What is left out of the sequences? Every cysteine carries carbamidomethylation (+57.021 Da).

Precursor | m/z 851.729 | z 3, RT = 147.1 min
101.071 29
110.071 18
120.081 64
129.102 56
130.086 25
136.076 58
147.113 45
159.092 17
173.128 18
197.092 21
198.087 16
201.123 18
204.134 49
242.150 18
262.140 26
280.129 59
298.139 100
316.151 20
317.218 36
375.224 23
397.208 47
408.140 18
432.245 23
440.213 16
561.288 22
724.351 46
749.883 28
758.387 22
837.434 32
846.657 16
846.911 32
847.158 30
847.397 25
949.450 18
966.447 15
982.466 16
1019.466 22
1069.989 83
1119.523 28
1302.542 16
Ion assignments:
ion	m/z
y1	147.11
y2	204.13
y3	317.22
y4	432.25
y5	561.29
y6	724.35
y7	837.43
y16++	1019.47
y17++	1069.99
y18++	1119.52
b3	316.15
y1-H2O	129.10
y1-NH3	130.09
b2-H2O	197.09
b3-H2O	298.14
b4-H2O	397.21
internal-TV-CO	173.13
internal-TV	201.12
internal-QL	242.15
internal-DEY	408.14
Imm-Q	101.07
Imm-F	120.08
Imm-Y	136.08
Leading candidate: [+42.0106]-ATTVTCTRFTDEYQLYEDIGK
Match probability: 0.99
Alternatives: none close
Mods: acetylation on the N-terminus
Monoisotopic mass: 2552.1741 Da
Share of listed intensity explained: 69%
Bonds covered: 10 of 20
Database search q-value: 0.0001
Source protein: Calcium/calmodulin-dependent protein kinase type II subunit beta (CAMK2B, Q13554)
Species: Homo sapiens
Measured neutral mass: 2552.165 Da

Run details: Biological source: Homo sapiens. Sample conditions: material: brain; extract: sarkosyl-insoluble fraction; method: label-free LC-MS/MS, Q Exactive Plus. Protease: trypsin. Fragmentation method: HCD.